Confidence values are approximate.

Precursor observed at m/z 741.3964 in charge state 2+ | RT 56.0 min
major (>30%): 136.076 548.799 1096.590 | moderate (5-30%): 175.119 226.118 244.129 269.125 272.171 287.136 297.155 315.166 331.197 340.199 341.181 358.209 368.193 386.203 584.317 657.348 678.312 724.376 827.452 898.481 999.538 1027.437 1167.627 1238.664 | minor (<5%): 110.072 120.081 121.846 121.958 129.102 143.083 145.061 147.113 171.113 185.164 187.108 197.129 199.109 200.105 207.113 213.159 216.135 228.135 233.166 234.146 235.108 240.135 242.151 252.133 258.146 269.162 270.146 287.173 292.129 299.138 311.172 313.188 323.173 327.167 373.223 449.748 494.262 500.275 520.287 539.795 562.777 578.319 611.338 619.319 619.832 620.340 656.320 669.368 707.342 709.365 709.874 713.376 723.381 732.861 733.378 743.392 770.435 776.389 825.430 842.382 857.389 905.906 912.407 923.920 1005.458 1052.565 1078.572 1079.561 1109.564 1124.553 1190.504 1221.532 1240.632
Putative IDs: {"GSVAAPTAGLHFTPR": "firm, 99%"}
Modified residues: none; Chemical formula: C66H104N20O19; Calculated monoisotopic mass: 1480.7787 Da; Precursor mass error: -0.3 ppm; Intensity explained: 67%; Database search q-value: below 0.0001; Measured neutral mass: 1480.778 Da; Order not shown by the fragments: G1-S2
Peak assignments:
110.07,imm(H)
120.08,imm(F)
143.08,int. AA
145.06,b2
171.11,int. VA
175.12,y1
187.11,int. SV
199.11,int. PT
216.14,a3
226.12,b3-H2O
240.14,int. AAP
242.15,int. VAA
244.13,b3
252.13,int. APT-H2O
258.15,int. SVA
270.15,int. APT
272.17,y2
287.17,a4
297.16,b4-H2O
315.17,b4
327.17,int. PTAG
341.18,int. AAPT
358.21,a5
368.19,b5-H2O
373.22,y3
386.20,b5
449.75,y8^2
500.28,y9^2
520.29,y4
539.80,y10-H2O^2
548.80,y10^2
584.32,y11^2
619.83,y12^2
620.34,y12^2 M+1
657.35,y5
669.37,y13^2
770.44,y6
827.45,y7
898.48,y8
999.54,y9
1078.57,y10-H2O
1079.56,y10-NH3
1096.59,y10
1109.56,b12
1167.63,y11
1238.66,y12

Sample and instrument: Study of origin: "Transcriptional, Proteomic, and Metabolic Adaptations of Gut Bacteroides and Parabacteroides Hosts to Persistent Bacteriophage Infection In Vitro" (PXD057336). Digestion enzyme: trypsin. Note that the data were acquired on Orbitrap Exploris 480 with HCD fragmentation.